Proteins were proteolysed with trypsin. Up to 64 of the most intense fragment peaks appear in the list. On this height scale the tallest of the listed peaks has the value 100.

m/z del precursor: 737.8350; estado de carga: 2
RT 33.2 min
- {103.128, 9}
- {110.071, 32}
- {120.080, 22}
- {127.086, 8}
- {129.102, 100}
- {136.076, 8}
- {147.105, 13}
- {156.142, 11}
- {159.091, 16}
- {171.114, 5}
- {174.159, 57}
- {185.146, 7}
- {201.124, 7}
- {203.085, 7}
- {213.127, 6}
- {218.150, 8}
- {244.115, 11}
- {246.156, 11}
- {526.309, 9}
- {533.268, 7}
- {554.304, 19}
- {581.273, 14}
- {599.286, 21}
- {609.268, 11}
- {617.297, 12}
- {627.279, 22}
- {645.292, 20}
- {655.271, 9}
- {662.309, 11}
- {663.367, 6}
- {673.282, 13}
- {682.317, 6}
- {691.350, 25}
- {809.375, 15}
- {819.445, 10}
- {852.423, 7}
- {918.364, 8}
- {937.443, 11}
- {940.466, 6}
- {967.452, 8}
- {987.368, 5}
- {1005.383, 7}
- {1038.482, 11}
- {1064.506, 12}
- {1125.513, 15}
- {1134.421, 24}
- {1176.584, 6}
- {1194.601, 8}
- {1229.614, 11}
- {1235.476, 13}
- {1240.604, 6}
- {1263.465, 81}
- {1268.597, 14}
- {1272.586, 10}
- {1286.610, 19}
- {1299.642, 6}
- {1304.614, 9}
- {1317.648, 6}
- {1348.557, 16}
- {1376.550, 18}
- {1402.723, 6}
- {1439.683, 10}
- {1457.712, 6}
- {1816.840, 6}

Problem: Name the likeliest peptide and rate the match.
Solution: AMFSTQFEATDAR (confidence 99%)

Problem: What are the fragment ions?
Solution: {"246.16": "y2", "533.27": "y5", "662.31": "y6", "809.38": "y7", "937.44": "y8", "1038.48": "y9", "1125.51": "y10", "1272.59": "y11", "203.09": "b2", "120.08": "immonium F"}

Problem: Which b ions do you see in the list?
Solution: b2.

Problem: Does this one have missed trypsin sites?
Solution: None.

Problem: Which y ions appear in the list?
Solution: y2, y5, y6, y7, y8, y9, y10 and y11.